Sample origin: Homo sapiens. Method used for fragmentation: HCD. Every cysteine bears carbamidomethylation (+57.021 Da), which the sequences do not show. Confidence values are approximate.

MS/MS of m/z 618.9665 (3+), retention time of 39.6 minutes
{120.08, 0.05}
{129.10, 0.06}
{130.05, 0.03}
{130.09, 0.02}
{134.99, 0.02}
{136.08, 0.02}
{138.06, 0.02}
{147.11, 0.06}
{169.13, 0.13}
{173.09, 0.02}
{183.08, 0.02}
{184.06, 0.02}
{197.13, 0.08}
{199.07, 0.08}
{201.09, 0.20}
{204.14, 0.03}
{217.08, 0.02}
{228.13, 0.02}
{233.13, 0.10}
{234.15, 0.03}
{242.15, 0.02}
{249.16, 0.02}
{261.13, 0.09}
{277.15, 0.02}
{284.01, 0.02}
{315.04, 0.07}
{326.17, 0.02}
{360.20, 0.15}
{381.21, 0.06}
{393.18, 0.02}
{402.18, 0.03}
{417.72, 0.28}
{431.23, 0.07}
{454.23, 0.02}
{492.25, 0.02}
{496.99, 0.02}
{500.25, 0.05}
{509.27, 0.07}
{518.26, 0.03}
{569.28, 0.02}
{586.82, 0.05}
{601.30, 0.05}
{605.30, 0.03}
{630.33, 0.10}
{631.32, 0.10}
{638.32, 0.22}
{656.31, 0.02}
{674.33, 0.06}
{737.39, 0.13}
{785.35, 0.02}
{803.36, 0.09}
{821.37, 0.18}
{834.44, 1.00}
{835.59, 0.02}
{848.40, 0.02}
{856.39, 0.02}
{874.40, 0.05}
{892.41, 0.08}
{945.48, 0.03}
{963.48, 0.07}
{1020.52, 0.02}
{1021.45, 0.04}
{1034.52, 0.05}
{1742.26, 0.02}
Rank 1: M(+15.99)LVASSSEAEPVEQFSK
Assignment confidence: high
Other contenders: none in contention
Chemical formula: C79H127N19O30S; Mass error: +3.2 ppm; Intensity explained: 79%; Protein's organism: Homo sapiens; Neutral mass: 1853.878 Da; Order taken from the database: M1-L2, S7-E8
Annotation:
{120.08, 0.05} "Imm-F"
{129.10, 0.06} "y_1-18"
{130.05, 0.03} "unassigned"
{130.09, 0.02} "y_1-17"
{134.99, 0.02} "unassigned"
{136.08, 0.02} "unassigned"
{138.06, 0.02} "unassigned"
{147.11, 0.06} "y_1"
{169.13, 0.13} "unassigned"
{173.09, 0.02} "int(EA-28)"
{183.08, 0.02} "int(EA-18)"
{184.06, 0.02} "unassigned"
{197.13, 0.08} "b_2-64"
{199.07, 0.08} "int(SE-18)"
{201.09, 0.20} "int(EA)"
{204.14, 0.03} "unassigned"
{217.08, 0.02} "int(SE)"
{228.13, 0.02} "unassigned"
{233.13, 0.10} "a_2"
{234.15, 0.03} "y_2"
{242.15, 0.02} "unassigned"
{249.16, 0.02} "unassigned"
{261.13, 0.09} "b_2"
{277.15, 0.02} "unassigned"
{284.01, 0.02} "unassigned"
{315.04, 0.07} "unassigned"
{326.17, 0.02} "int(EPV)"
{360.20, 0.15} "b_3"
{381.21, 0.06} "y_3"
{393.18, 0.02} "unassigned"
{402.18, 0.03} "unassigned"
{417.72, 0.28} "y_7^2"
{431.23, 0.07} "b_4"
{454.23, 0.02} "int(PVEQ)"
{492.25, 0.02} "y_4-17"
{496.99, 0.02} "unassigned"
{500.25, 0.05} "b_5-18"
{509.27, 0.07} "y_4"
{518.26, 0.03} "b_5"
{569.28, 0.02} "unassigned"
{586.82, 0.05} "unassigned"
{601.30, 0.05} "int(PVEQF)"
{605.30, 0.03} "b_6"
{630.33, 0.10} "unassigned"
{631.32, 0.10} "unassigned"
{638.32, 0.22} "y_5"
{656.31, 0.02} "unassigned"
{674.33, 0.06} "b_7-18"
{737.39, 0.13} "y_6"
{785.35, 0.02} "unassigned"
{803.36, 0.09} "b_8-18"
{821.37, 0.18} "b_8"
{834.44, 1.00} "y_7"
{835.59, 0.02} "unassigned"
{848.40, 0.02} "unassigned"
{856.39, 0.02} "unassigned"
{874.40, 0.05} "b_9-18"
{892.41, 0.08} "b_9"
{945.48, 0.03} "unassigned"
{963.48, 0.07} "y_8"
{1020.52, 0.02} "unassigned"
{1021.45, 0.04} "b_10"
{1034.52, 0.05} "y_9"
{1742.26, 0.02} "unassigned"